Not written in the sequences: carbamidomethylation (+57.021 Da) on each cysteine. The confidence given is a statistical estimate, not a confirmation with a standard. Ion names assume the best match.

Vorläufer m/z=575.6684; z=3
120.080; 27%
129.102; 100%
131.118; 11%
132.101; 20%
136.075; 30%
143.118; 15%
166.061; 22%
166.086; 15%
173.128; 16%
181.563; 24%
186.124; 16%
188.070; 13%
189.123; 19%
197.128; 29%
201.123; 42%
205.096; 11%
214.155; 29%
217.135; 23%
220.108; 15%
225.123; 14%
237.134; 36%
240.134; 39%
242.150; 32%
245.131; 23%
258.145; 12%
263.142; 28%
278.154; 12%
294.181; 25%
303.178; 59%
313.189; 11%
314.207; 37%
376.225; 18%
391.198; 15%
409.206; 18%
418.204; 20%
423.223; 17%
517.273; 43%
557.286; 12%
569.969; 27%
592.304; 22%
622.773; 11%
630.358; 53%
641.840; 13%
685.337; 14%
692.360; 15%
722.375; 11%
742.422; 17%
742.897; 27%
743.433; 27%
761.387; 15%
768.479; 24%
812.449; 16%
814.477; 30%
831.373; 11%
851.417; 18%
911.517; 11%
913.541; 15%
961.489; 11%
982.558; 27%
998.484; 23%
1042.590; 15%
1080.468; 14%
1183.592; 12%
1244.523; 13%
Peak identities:
m/z 303.178: y_2 +QR
m/z 418.204: y_3 +D
m/z 517.273: y_4 +V
m/z 630.358: y_5 +I
m/z 743.433: y_6 +I
m/z 814.477: y_7 +A
m/z 913.541: y_8 +V
m/z 1042.590: y_9 +E
m/z 742.422: y_13²⁺
m/z 242.150: b_2 +LQ
m/z 313.189: b_3 +A
m/z 812.449: b_7
m/z 911.517: b_8 +V
m/z 982.558: b_9 +A
m/z 225.123: b_2-NH3
m/z 214.155: a_2
Best candidate: LQALEKEVAIIVDQR, confident, 99%
Modifications: none; Formula: C76H133N21O24; Calculated monoisotopic mass: 1723.9832 Da; Precursor error: +0.1 ppm; Bond coverage: 10 of 14; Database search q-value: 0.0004; Protein match: D-glutamate cyclase, mitochondrial (DGLUCY, Q7Z3D6); Cleavage: one end was not made by the enzyme; Stretches of unproven order: L1-Q2, L4-K6, Q14-R15

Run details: The origin of the sample is Homo sapiens. Proteolysis was carried out with chymotrypsin. The spectra come from Orbitrap Eclipse, and fragmentation was by HCD.